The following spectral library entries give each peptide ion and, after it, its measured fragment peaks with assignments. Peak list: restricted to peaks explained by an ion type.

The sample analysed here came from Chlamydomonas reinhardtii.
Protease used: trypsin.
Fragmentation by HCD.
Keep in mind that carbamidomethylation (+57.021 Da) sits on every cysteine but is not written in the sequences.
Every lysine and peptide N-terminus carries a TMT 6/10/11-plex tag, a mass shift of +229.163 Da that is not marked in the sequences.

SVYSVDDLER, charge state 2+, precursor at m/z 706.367
532.270/1000 = y4, 417.243/829 = y3, 175.118/823 = y1, 230.169/578 = intact tag, 666.362/462 = b4,
317.201/442 = b1, 995.484/440 = b7, 647.297/400 = y5, 579.331/357 = b3, 880.456/350 = b6,
416.269/328 = b2, 284.123/253 = int. SVD-H2O, 388.274/196 = a2, 158.092/143 = y1-NH3, 765.431/123 = b5,
648.354/122 = b4-H2O, 287.133/116 = y2-NH3, 289.206/110 = a1, 112.087/106 = immonium R-NH3, 996.461/106 = y8,
630.272/104 = y5-NH3, 737.438/100 = a5, 551.336/97 = a3, 302.133/95 = int. SVD, 136.075/94 = immonium Y,
697.361/85 = precursor-H2O^2, 1095.527/85 = y9, 400.217/49 = y3-NH3, 1237.609/49 = b9, 304.160/46 = y2,
243.133/43 = int. LE, 215.138/43 = int. LE-CO, 638.365/43 = a4, 515.244/42 = y4-NH3
Estimated probability: 0.99

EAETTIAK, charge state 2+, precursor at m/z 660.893
230.169/1000 = intact tag, 376.274/641 = y1, 447.311/452 = y2, 761.385/421 = b5, 359.212/419 = b1,
559.289/334 = b3, 874.468/277 = b6, 762.490/253 = y5, 331.216/229 = a1, 430.249/226 = b2,
743.375/202 = b5-H2O, 560.396/193 = y3, 945.509/193 = b7, 962.569/167 = y7, 856.457/140 = b6-H2O,
651.883/127 = precursor-H2O^2, 531.295/110 = a3, 891.531/107 = y6, 846.476/103 = a6, 733.391/98 = a5,
402.254/91 = a2
Estimated probability: 0.99

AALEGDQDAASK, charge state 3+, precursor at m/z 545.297
230.169/1000 = intact tag, 463.305/988 = y2, 485.326/808 = b3, 376.274/710 = y1, 534.342/678 = y3,
614.368/643 = b4, 786.415/511 = b6, 372.243/466 = b2, 671.390/328 = b5, 605.380/266 = y4,
244.092/237 = int. DQ, 173.055/202 = int. GD, 301.206/199 = b1, 273.211/167 = a1, 720.405/143 = y5,
159.076/73 = int. AS, 457.331/67 = a3, 1029.506/60 = b8, 187.071/57 = int. EG, 768.405/55 = b6-H2O,
516.330/52 = y3-H2O
Estimated probability: 0.99